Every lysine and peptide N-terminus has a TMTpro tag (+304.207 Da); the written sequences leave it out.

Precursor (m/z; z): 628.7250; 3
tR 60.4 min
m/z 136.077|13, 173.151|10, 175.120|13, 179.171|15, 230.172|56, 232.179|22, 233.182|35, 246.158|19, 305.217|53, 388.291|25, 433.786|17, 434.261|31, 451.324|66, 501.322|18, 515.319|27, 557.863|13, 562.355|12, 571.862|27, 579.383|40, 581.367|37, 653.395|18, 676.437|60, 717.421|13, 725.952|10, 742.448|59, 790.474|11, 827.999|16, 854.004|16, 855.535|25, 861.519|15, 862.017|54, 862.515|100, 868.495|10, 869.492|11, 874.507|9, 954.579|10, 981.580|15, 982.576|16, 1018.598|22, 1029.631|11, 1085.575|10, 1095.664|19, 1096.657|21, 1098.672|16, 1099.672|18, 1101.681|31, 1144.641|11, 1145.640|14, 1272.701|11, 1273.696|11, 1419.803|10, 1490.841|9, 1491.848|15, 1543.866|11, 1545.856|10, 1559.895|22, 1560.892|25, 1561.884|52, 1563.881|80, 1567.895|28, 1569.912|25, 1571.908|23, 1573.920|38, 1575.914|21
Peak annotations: y1 +K = 451.324, y2 +Q = 579.383, y3 +Y = 742.448, y4 +L = 855.535, y5 +Y = 1018.598, y6^2 +K = 725.952, b1 +E = 434.261, b2^2 +K = 433.786, b3 +Y = 1029.631, b3^2 = 515.319, b4^2 +L = 571.862, b5^2 +Y = 653.395, b6^2 +Q = 717.421, y2-NH3 = 562.355, imm Y = 136.077, intact tag = 305.217
Putative peptide: EKYLYQK
Confidence in the match: 0.99
Matched intensity: 28% | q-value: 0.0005 | Taxon: Mus musculus | Precursor neutral mass: 1883.153 Da | Residues whose order the peaks leave open: none

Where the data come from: Organism(s): Mus musculus. Recorded for this sample: run type: fraction series; material: neocortex; fraction: basic pH fraction 20. Digestion of the proteins employed trypsin. Spectra were recorded on Orbitrap Exploris 480 using HCD fragmentation.